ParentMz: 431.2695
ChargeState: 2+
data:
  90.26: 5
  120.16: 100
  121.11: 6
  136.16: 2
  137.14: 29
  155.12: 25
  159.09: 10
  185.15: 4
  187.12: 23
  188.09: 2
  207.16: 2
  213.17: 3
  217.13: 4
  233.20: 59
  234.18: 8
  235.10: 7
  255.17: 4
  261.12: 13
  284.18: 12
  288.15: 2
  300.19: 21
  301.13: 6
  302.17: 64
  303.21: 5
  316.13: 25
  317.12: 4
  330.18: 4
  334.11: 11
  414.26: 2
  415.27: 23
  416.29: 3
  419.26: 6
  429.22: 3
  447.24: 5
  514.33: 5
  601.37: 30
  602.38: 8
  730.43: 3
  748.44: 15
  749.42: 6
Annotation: y1 +K[Label:13C(6)15N(2)] 155.12 | y2 +F 302.17 | y3 +I 415.27 | y4 +V 514.33 | y5 +S 601.37 | y6 +F 748.44 | b2 +LF 261.12 | b4 +SV 447.24 | y1-H2O 137.14 | y2-H2O 284.18 | y6-H2O 730.43 | b3-H2O 330.18 | b4-H2O 429.22 | a2 233.20 | a4 419.26 | immonium F 120.16 | y3 M+1 416.29 | y5 M+1 602.38 | y6 M+1 749.42
Possible sequences: {"LFSVIFK[Label:13C(6)15N(2)]": "99%"}
PTMs: a heavy SILAC label on K7 | Monoisotopic mass: 860.5251 Da | Precursor mass error: -0.8 ppm | Matched intensity: 72% | Protein: 4'-phosphopantetheine phosphatase (PANK4, Q9NVE7) | Position in protein: 761-767 | Species: Homo sapiens | Neutral mass: 860.524 Da

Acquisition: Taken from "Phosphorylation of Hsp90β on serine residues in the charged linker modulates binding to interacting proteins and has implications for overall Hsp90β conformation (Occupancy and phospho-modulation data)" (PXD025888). Material from Homo sapiens was analysed. Instrument of acquisition: Orbitrap Fusion. Low-resolution MS/MS; allow 0.5 m/z on fragment masses.